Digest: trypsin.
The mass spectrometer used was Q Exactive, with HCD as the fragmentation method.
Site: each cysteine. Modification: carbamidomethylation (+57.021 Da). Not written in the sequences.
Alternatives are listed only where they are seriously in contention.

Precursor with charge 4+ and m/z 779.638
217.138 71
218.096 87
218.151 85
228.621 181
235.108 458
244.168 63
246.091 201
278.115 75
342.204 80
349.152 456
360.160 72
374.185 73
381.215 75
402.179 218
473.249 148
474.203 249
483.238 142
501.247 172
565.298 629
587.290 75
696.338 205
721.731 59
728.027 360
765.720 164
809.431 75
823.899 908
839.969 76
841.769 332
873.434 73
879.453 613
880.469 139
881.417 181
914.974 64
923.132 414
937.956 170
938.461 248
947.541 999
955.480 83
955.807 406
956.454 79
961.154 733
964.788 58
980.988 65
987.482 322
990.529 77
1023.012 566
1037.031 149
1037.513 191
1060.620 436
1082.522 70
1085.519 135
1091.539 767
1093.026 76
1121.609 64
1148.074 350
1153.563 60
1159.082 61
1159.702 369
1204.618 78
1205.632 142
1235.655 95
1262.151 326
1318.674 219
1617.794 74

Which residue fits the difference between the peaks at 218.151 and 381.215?
The difference is 163.064, which corresponds to tyrosine (Y), residue mass 163.063.

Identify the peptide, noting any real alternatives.
AYNMLDIIHAVIDEREFFEIMPSYAK (99%)

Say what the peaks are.
m/z 218.10: internal NM-CO
m/z 218.15: y2+
m/z 235.11: b2+
m/z 246.09: internal NM
m/z 278.12: internal YN
m/z 342.20: internal LDI
m/z 349.15: b3+
m/z 360.16: internal MLD
m/z 381.22: y3+
m/z 474.20: internal NMLD
m/z 565.30: y5+
m/z 696.34: y6+
m/z 728.03: y18+++
m/z 765.72: y19+++
m/z 809.43: y7+
m/z 823.90: y13++
m/z 841.77: y21+++
m/z 879.45: y22+++
m/z 881.42: y14++
m/z 923.13: y23+++
m/z 937.96: y15++
m/z 938.46: y8+
m/z 961.15: y24+++
m/z 987.48: y16++
m/z 1023.01: y17++
m/z 1082.52: y18-H2O++
m/z 1085.52: y9+
m/z 1091.54: y18++
m/z 1148.07: y19++
m/z 1204.62: y20++
m/z 1262.15: y21++
m/z 1318.67: y22++

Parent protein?
Propionyl-CoA carboxylase beta chain, mitochondrial (Pccb, Q99MN9), residues 315 to 340.